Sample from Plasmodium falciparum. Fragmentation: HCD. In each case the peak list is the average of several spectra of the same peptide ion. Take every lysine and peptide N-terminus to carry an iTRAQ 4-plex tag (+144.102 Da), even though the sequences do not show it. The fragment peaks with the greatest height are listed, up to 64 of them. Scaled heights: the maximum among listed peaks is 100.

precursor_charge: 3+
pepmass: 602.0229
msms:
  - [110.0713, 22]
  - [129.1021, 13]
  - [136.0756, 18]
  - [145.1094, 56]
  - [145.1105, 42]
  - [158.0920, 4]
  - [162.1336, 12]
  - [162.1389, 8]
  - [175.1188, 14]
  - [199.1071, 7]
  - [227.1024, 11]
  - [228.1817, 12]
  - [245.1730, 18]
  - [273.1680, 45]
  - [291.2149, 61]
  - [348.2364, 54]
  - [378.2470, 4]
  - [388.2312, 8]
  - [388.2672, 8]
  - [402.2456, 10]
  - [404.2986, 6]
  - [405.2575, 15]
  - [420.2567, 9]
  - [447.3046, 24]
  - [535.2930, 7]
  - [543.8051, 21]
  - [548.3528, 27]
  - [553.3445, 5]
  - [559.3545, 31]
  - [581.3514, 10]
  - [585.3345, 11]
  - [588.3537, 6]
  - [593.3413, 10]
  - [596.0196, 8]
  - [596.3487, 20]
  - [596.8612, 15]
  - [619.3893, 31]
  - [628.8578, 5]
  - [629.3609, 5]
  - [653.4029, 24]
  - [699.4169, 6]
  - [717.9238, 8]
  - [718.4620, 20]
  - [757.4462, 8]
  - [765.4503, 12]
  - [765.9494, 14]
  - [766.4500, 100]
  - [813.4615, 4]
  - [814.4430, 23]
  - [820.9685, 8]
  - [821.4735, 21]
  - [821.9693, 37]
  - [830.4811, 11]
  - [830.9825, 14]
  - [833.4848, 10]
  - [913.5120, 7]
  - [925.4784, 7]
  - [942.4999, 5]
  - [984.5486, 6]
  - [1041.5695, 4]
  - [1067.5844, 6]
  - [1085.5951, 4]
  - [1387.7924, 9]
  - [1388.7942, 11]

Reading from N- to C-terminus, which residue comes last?
Lysine, i.e. K.

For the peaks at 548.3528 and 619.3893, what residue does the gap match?
The distance between the peaks is 71.0365, which fits the residue mass of alanine (A), 71.0371.

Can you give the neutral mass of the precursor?
Using (m/z − 1.00728) × 3, the mass is 1803.047 Da.

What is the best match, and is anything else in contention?
QPELSKDVATVGK
Estimated confidence: confident, 99%

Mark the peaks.
m/z 145.1094: tag ion
m/z 199.1071: internal-PE-CO
m/z 227.1024: internal-PE
m/z 245.1730: a1
m/z 273.1680: b1
m/z 291.2149: y1
m/z 348.2364: y2
m/z 388.2312: internal-KD
m/z 447.3046: y3
m/z 535.2930: b7-NH3^2+
m/z 543.8051: b7^2+
m/z 548.3528: y4
m/z 553.3445: y8^2+
m/z 588.3537: internal-LSKD
m/z 593.3413: b8^2+
m/z 596.0196: precursor-H2O^3+
m/z 596.3487: precursor-NH3^3+
m/z 596.8612: y9^2+
m/z 619.3893: y5
m/z 628.8578: b9^2+
m/z 629.3609: b9^2+ M+1
m/z 653.4029: y10^2+
m/z 699.4169: internal-PELSK
m/z 717.9238: y11^2+
m/z 718.4620: y6
m/z 766.4500: y12^2+
m/z 814.4430: internal-PELSKD
m/z 833.4848: y7

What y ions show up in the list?
y1, y2, y3, y4, y5, y6, y7, y8, y9, y10, y11 and y12.